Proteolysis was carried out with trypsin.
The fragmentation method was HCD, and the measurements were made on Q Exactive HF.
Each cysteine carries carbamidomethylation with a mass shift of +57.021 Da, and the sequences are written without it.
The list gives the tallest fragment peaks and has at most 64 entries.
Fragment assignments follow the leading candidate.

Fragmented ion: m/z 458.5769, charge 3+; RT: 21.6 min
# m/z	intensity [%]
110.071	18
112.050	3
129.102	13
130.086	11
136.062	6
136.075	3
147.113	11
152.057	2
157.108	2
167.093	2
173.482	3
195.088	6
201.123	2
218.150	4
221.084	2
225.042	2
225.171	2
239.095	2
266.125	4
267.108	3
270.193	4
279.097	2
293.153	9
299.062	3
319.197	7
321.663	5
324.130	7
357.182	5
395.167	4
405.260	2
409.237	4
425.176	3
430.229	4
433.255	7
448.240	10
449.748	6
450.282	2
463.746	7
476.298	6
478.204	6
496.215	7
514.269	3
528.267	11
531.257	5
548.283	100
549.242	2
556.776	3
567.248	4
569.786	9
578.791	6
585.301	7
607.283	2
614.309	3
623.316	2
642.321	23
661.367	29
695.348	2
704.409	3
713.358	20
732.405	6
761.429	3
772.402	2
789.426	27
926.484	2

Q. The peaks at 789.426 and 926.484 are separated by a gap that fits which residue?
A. Difference 137.058, in line with histidine (H) (residue mass 137.059).

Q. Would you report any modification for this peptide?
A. None to report.

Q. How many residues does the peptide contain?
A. The peptide has 12 residues.

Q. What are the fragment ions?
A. 147.11 -> y1, 218.15 -> y2, 319.20 -> y3, 448.24 -> y4, 585.30 -> y5, 293.15 -> y5++, 642.32 -> y6, 321.66 -> y6++, 713.36 -> y7, 357.18 -> y7++, 270.19 -> b2, 433.26 -> b3, 548.28 -> b4, 661.37 -> b5, 732.41 -> b6, 789.43 -> b7, 926.48 -> b8, 463.75 -> b8++, 528.27 -> b9++, 578.79 -> b10++, 614.31 -> b11++, 129.10 -> y1-H2O, 130.09 -> y1-NH3, 201.12 -> y2-NH3, 430.23 -> y4-H2O, 695.35 -> y7-H2O, 531.26 -> b4-NH3, 772.40 -> b7-NH3, 569.79 -> b10-H2O++, 405.26 -> a3, 704.41 -> a6, 761.43 -> a7, 167.09 -> internal GH-CO, 195.09 -> internal GH, 266.13 -> internal AGH, 267.11 -> internal HE, 279.10 -> internal YD, 324.13 -> internal GHE, 395.17 -> internal AGHE, 425.18 -> internal GHET, 110.07 -> Imm-H, 136.08 -> Imm-Y

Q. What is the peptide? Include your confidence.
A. RLYDIAGHETAK
Chance of being right: 0.99

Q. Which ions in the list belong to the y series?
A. y1, y2, y3, y4, y5, y6 and y7.

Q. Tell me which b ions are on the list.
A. b2, b3, b4, b5, b6, b7, b8, b9, b10 and b11.

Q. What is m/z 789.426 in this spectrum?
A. The signal at m/z 789.426 corresponds to b7, namely the first 7 residues (RLYDIAG), charge 1+.